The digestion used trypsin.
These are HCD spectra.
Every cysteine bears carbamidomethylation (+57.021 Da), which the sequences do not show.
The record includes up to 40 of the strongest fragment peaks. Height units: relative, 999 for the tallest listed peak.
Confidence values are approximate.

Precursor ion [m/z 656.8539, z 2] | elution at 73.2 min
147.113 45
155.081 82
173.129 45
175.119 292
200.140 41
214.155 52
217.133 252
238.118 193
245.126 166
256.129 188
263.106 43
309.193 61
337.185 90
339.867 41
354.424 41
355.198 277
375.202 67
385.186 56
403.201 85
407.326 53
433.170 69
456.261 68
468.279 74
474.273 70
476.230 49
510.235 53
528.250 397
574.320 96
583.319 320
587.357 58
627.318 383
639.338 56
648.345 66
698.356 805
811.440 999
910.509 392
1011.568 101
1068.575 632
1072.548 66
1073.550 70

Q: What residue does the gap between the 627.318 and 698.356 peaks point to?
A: Gap 71.038: alanine (A), residue mass 71.037.

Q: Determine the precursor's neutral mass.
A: 1311.693 Da, which is the difference m/z − 1.00728 multiplied by 2.

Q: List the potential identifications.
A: FPGTVIAVTHDR (confidence 0.99)

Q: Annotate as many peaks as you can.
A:
mz,ion
175.119,y1
528.250,y4
627.318,y5
698.356,y6
811.440,y7
910.509,y8
1068.575,y10
583.319,y11++
245.126,b2
403.201,b4
510.235,y4-H2O
574.320,y11-H2O++
385.186,b4-H2O
217.133,a2
375.202,a4
648.345,p-NH3++
155.081,PG internal
238.118,PGT-H2O internal
256.129,PGT internal
355.198,PGTV internal
468.279,PGTVI internal

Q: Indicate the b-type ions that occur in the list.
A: b2 and b4.

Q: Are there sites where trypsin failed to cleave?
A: None were missed.

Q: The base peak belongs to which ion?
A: m/z 811.440 = y7; the last 7 residues (IAVTHDR), charge 1+.

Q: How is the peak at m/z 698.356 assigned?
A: The peak at m/z 698.356 is y6: the last 6 residues (AVTHDR), charge 1+.